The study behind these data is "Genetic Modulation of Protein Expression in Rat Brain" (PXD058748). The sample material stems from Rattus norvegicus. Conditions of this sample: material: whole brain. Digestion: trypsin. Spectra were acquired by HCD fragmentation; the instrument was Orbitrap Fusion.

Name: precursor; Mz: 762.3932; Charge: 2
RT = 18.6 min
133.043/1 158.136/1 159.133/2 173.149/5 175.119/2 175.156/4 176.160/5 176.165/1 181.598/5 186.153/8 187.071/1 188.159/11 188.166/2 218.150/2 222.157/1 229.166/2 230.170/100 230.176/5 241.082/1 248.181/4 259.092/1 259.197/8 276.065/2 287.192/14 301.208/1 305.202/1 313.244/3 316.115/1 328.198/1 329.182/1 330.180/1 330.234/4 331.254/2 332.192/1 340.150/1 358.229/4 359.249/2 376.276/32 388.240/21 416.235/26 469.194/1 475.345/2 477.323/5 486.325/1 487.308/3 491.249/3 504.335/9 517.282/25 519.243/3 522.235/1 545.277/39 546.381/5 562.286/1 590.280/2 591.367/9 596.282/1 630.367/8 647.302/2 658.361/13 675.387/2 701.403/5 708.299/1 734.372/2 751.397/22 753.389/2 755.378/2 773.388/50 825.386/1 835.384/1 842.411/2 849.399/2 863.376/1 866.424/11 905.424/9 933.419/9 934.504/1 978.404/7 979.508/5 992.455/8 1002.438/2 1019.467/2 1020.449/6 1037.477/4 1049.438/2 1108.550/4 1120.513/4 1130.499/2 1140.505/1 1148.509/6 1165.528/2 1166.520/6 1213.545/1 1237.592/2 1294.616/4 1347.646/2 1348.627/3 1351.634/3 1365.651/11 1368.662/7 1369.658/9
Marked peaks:
133.043 imm(C(cam))
230.170 tag ion
241.082 int EE-H2O
259.092 int EE
259.197 a1+
276.065 int DC(cam)
287.192 b1+
359.249 y1-NH3+
376.276 y1+
388.240 a2+
416.235 b2+
486.325 y2-H2O+
487.308 y2-NH3+
504.335 y2+
517.282 a3+
545.277 b3+
591.367 y3+
630.367 a4+
658.361 b4+
734.372 y4-NH3+
751.397 y4+
753.389 prec-H2O++
755.378 b5-H2O+
773.388 b5+
849.399 y5-NH3+
866.424 y5+
905.424 a6+
933.419 b6+
979.508 y6+
992.455 a7+
1002.438 b7-H2O+
1020.449 b7+
1108.550 y7+
1120.513 a8+
1130.499 b8-H2O+
1148.509 b8+
1237.592 y8+
Rank 1: (tmt)-GEELDC(cam)SQK(tmt)
Chance of being right: 99%
Competing matches: n/a
Modifications: a TMT 6/10/11-plex tag on the N-terminus, carbamidomethylation on C6 and a TMT 6/10/11-plex tag on K9 | Monoisotopic mass: 1522.7703 Da | Error: +1.0 ppm | Matched intensity: 71% | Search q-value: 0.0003 | Species: Rattus norvegicus | Stretches of unproven order: none